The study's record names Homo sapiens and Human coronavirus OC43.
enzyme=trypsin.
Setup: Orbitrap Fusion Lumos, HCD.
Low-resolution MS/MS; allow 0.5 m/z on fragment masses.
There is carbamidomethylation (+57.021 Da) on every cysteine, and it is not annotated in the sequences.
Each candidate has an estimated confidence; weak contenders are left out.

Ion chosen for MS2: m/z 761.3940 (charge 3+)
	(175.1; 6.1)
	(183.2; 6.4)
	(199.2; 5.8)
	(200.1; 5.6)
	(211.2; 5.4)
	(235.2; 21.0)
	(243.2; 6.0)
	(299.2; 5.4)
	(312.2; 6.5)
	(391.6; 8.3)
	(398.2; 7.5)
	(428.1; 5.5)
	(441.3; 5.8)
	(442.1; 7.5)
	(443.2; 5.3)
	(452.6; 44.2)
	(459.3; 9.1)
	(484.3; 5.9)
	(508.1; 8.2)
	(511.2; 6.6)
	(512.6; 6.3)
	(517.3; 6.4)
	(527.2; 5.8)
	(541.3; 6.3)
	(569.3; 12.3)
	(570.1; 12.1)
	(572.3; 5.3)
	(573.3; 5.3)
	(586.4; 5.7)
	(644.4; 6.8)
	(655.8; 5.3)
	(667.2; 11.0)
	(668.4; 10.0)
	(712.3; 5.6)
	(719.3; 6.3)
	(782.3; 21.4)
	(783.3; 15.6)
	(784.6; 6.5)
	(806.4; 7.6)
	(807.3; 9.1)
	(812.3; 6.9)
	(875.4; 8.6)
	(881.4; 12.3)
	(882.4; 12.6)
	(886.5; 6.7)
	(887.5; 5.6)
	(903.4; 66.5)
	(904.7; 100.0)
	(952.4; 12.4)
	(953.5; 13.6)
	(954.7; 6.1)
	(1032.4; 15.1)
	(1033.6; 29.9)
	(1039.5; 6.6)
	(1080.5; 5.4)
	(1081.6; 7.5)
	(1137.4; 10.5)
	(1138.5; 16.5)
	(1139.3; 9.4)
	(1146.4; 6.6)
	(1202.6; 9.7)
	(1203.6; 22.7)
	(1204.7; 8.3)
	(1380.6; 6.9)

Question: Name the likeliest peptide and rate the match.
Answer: PHYLGVDVAQGLEPSFLFHR
Estimated confidence: 99%

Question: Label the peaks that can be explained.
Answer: {"903.4": "y7", "452.6": "y7(2+)", "782.3": "b7 or b15(2+)", "1032.4": "y8", "952.4": "b9", "569.3": "b11(2+)", "881.4": "b8", "667.2": "b6", "1137.4": "b11", "1202.6": "y10", "459.3": "y3", "391.6": "b7(2+)", "806.4": "y6", "398.2": "b3", "442.1": "y3-NH3", "511.2": "b4", "312.2": "y2", "719.3": "y5", "175.1": "y1", "1080.5": "b10", "573.3": "y9(2+)", "572.3": "y4"}

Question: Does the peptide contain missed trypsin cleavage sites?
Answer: Zero missed sites.

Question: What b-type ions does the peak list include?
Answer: b3, b4, b6, b7, b8, b9, b10 and b11.